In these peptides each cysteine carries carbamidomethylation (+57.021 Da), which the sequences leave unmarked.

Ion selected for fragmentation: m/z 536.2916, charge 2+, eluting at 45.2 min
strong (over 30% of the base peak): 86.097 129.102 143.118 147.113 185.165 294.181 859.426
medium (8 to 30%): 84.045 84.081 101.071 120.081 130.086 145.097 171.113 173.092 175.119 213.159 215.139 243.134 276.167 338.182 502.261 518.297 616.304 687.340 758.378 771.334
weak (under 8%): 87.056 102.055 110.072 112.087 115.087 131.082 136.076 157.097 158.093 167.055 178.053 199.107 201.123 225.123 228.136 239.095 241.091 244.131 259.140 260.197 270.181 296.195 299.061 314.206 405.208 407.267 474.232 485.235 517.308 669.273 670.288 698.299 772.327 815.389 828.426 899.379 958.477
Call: LVTAANPETR
P(correct): 99%
Molecular formula: C45H78N14O16 | Precursor error: -3.1 ppm | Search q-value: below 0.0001 | Precursor neutral mass: 1070.569 Da
Peak annotations: 175.119 -> y1; 276.167 -> y2; 405.208 -> y3; 502.261 -> y4; 616.304 -> y5; 687.340 -> y6; 758.378 -> y7; 859.426 -> y8; 213.159 -> b2; 314.206 -> b3; 158.093 -> y1-17; 259.140 -> y2-17; 485.235 -> y4-17; 296.195 -> b3-18; 185.165 -> a2; 145.097 -> TA-28 internal; 173.092 -> TA internal; 201.123 -> VT internal; 244.131 -> TAA internal; 84.045 -> Imm-E-18; 86.097 -> Imm-L/I; 87.056 -> Imm-N; 102.055 -> Imm-E; 112.087 -> Imm-R-17

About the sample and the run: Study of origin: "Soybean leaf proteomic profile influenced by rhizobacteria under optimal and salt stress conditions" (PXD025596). Source species: Glycine max. Conditions of this sample: material: leaf; setting: growth chamber, vermiculite; time: 28 days after planting. For digestion, trypsin was used. The mass spectrometer was Q Exactive HF.